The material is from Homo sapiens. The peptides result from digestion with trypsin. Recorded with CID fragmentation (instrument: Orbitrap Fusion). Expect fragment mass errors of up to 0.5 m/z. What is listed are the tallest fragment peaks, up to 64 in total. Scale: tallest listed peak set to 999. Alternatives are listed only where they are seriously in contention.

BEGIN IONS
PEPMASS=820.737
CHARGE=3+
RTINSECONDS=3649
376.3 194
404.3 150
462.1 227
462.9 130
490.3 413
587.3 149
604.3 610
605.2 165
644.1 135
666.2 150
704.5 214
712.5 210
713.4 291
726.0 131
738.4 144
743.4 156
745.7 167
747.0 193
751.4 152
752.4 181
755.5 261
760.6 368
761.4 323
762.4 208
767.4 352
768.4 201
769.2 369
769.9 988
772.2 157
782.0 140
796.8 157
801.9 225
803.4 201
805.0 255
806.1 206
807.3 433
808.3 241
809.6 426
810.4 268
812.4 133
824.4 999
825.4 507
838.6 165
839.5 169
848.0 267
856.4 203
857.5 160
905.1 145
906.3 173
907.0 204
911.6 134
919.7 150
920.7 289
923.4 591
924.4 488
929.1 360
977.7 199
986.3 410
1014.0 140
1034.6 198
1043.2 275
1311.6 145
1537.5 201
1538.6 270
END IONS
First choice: YLTEHPDPNNENIVGYNNK(tmt)
Probability: 0.99
Modifications: a TMT 6/10/11-plex tag on K19
Monoisotopic mass: 2459.1920 Da
Bonds covered: 9 of 18
From protein: Pre-mRNA-processing-splicing factor 8 (PRPF8, Q6P2Q9)
Residues: 1113-1131
Neutral mass: 2459.189 Da
Residues the ladder does not order: Y1-E4, P6-D7, P8-I13
What each peak is:
- 824.4: y5
- 604.3: y3
- 923.4: y6
- 825.4: y5+i
- 490.3: y2
- 986.3: b17^2
- 769.2: b13^2
- 929.1: b16^2
- 767.4: y4
- 1043.2: b18^2
- 856.4: b7
- 768.4: y4+i
- 977.7: y15^2
- 376.3: y1
- 605.2: y3+i
- 587.3: y3-NH3
- 644.1: b5